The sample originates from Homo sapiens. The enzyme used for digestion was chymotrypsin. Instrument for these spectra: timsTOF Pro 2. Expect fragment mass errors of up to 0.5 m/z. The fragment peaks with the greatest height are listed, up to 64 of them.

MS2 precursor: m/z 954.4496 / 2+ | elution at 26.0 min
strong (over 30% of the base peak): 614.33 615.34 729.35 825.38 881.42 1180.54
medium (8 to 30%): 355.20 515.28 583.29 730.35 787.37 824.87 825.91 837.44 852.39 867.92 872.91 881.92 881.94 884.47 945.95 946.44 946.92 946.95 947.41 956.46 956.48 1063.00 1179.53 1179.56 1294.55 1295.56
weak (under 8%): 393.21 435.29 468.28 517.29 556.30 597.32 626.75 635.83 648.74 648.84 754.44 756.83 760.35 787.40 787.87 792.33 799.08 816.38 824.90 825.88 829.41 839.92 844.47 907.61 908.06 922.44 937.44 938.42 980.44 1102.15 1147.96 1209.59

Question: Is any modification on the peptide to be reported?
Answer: No, nothing to report.

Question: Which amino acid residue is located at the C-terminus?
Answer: Q = glutamine.

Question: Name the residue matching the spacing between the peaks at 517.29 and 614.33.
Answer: A residue mass of 97.05, that of proline (P), matches the observed gap of 97.04.

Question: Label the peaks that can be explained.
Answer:
ion	m/z
y5	614.33
b16(2+)	881.42
y5 isotope	615.34
y6	729.35
b12	1294.55
b15(2+)	824.87
b11	1179.56
y4	517.29
y5-NH3	597.32
b8	922.44
a4	435.29

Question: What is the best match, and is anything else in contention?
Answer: {"ISFDTDRSGTVDPQELQ": "99%"}